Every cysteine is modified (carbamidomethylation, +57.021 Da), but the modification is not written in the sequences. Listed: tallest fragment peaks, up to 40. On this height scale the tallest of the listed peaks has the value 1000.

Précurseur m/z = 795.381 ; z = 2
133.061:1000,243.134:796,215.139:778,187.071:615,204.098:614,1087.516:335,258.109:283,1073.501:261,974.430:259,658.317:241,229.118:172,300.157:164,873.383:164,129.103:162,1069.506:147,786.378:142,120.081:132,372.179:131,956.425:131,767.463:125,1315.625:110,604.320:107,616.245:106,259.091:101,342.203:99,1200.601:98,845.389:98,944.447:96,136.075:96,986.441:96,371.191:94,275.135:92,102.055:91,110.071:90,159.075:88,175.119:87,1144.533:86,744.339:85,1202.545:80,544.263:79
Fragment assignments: 133.061 = y1 | 243.134 = b2 | 215.139 = a2 | 187.071 = y2-NH3 | 204.098 = y2 | 1087.516 = b9 | 258.109 = y3-NH3 | 974.430 = b8 | 658.317 = b11 2+ | 229.118 = int LD | 300.157 = int LDA | 873.383 = b7 | 1069.506 = b9-H2O | 786.378 = p-H2O 2+ | 372.179 = b3 | 956.425 = b8-H2O | 1315.625 = b11 | 616.245 = b5 | 259.091 = int EE | 342.203 = int LLD | 1200.601 = b10 | 845.389 = a7 | 371.191 = int LDAA | 275.135 = y3 | 102.055 = immonium E | 744.339 = b6 | 544.263 = b9 2+
First choice: LEEEDKETLLDAAN [almost certain]
Modified residues: none; Monoisotopic mass: 1588.7468 Da; Bond coverage: 11 of 13; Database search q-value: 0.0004; Protein: Endoplasmic reticulum chaperone BiP (KAR2, P16474); Residues: 604-617; Protein's organism: Saccharomyces cerevisiae; Observed mass: 1588.747 Da; Peptide ends: one end was not made by the enzyme; Residues the ladder does not order: L1-E2, E4-D5

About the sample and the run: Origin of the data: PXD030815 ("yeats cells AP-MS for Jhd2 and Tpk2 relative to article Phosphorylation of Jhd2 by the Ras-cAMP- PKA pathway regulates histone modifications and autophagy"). The sample comes from Saccharomyces cerevisiae. The sample: material: affinity-purified protein complexes from cell lysate; medium: YPD rich medium; time: grown to OD600 1.0; extract: anti-FLAG or IgG bead affinity purification, on-bead trypsin digest. Peptides were produced with trypsin as the protease. Data were collected with HCD fragmentation on Q Exactive HF.